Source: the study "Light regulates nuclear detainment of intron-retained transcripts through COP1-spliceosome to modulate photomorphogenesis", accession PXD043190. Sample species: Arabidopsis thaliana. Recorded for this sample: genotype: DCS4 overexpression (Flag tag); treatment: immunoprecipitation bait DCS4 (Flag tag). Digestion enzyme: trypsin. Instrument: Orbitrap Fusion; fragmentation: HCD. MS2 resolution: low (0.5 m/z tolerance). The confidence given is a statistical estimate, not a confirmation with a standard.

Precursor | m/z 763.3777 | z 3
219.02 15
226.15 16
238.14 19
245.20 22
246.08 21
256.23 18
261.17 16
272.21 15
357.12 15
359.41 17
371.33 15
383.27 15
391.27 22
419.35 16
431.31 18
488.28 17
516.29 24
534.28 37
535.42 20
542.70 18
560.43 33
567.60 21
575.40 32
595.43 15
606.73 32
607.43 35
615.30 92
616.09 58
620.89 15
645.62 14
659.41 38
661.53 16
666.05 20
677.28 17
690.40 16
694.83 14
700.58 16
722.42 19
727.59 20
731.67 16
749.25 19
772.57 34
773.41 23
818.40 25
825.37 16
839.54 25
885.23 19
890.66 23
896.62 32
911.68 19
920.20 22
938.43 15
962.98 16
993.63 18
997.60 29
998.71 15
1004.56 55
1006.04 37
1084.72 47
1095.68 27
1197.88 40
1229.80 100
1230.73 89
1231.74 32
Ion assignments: y3 +SER 391.27, y5 +AL 575.40, y6 +D 690.40, y8 +EA 890.66, y9 +N 1004.56, y11 +PQ 1229.80, y11^2 615.30, y12^2 +T 666.05, b2 +IM[+15.9949] 261.17, b4 +AV 431.31, b5 +E 560.43, b6 +V 659.41, b7 +L 772.57, y11 13C 1230.73
Peptide candidates: {"IM[+15.9949]AVEVLWTPQNEADALSER": 0.99}
Chemical formula: C99H158N26O34S | Error: -1.8 ppm | Backbone bonds with an ion: 12 of 19 | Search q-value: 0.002 | Observed mass: 2287.111 Da | Order taken from the database: I1-M2, A3-V4, P10-Q11, E13-A14, A16-L17, S18-R20